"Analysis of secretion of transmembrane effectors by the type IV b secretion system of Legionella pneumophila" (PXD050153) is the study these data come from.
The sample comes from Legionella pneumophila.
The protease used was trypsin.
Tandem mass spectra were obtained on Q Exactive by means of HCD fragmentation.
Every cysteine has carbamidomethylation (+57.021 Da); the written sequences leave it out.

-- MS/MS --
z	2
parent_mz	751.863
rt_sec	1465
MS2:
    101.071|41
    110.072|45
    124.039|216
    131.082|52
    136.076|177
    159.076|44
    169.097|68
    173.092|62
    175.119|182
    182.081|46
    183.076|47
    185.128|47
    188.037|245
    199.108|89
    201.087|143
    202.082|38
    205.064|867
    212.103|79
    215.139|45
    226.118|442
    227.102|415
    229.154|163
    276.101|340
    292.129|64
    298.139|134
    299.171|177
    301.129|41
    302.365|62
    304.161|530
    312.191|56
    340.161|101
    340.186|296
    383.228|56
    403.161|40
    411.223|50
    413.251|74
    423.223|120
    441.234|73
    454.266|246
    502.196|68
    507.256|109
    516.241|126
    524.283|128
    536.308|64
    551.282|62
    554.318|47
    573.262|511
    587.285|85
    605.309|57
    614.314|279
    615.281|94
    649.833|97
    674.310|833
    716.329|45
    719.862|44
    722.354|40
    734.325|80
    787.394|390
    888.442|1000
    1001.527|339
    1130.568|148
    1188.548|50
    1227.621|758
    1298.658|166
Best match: GM[+15.9949]APEITITGPDER
Estimated confidence: near certain, 99%
Chemical formula: C62H103N17O24S
Theoretical neutral mass: 1501.7083 Da
Bond coverage: 11 of 13
Measured neutral mass: 1501.711 Da
Assigned peaks: 131.082 (int. TG-CO); 159.076 (int. TG); 169.097 (int. AP); 175.119 (y(1)); 199.108 (int. PE-CO); 205.064 (b(2)); 212.103 (b(3)-CH4SO); 215.139 (int. IT); 227.102 (int. PE); 276.101 (b(3)); 298.139 (int. APE); 304.161 (y(2)); 340.186 (int. PEI); 411.223 (int. APEI); 441.234 (int. PEIT); 502.196 (b(5)); 516.241 (y(4)); 551.282 (b(6)-CH4SO); 554.318 (int. PEITI); 573.262 (y(5)); 587.285 (a(6)); 605.309 (y(11)-H2O^2); 614.314 (y(11)^2); 615.281 (b(6)); 649.833 (y(12)^2); 674.310 (y(6)); 716.329 (b(7)); 719.862 (parent-CH4SO^2); 787.394 (y(7)); 888.442 (y(8)); 1001.527 (y(9)); 1130.568 (y(10)); 1227.621 (y(11)); 1298.658 (y(12))